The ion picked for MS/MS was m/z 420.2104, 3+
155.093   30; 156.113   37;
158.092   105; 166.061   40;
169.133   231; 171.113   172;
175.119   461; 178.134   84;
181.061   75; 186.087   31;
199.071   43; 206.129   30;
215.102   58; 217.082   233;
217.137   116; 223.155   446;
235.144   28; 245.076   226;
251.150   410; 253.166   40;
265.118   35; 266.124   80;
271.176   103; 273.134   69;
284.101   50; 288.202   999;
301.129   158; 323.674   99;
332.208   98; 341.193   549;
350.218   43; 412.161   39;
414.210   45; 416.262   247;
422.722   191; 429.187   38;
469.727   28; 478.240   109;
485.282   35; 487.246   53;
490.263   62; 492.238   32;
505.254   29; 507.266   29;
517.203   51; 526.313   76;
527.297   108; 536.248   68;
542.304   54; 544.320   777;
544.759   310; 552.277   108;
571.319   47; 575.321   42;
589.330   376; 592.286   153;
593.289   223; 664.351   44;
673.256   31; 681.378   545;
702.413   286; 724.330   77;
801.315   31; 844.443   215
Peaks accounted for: [(158.092, "y1-NH3"), (171.113, "b2"), (175.119, "y1"), (215.102, "internal VD"), (217.082, "internal DE-CO"), (245.076, "internal DE"), (266.124, "internal HQ"), (271.176, "y2-NH3"), (273.134, "internal YH-CO"), (288.202, "y2"), (301.129, "internal YH"), (341.193, "y5(2+)"), (414.210, "precursor-H2O(3+)"), (416.262, "y3"), (422.722, "y6(2+)"), (429.187, "internal YHQ"), (478.240, "y7-H2O(2+)"), (487.246, "y7(2+)"), (507.266, "internal HQQL"), (526.313, "y4-H2O"), (527.297, "y4-NH3"), (536.248, "y8-NH3(2+)"), (544.320, "y4"), (544.759, "y8(2+)"), (664.351, "y5-NH3"), (681.378, "y5"), (844.443, "y6")]
Top hit: AVDEYHQQLR
Confidence: 99%
Close rivals: nothing close
Elemental formula: C54H83N17O18
Calculated monoisotopic mass: 1257.6102 Da
Precursor error: -0.7 ppm
Share of listed intensity explained: 62%
Bonds covered: 8 of 9
Source protein: Lysine--tRNA ligase (lysS, Q5LW87)
Protein positions: 359-368
Protein's organism: Ruegeria pomeroyi
Residues whose order the peaks leave open: A1-V2

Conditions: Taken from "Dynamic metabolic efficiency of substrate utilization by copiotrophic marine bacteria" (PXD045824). Species listed for the study: Alteromonas macleodii and Ruegeria pomeroyi DSS-3. Sample conditions: strain: DSS-3; material: cells; medium: glucose + acetate. The enzyme used for digestion was trypsin. The measurements were made on Orbitrap Fusion.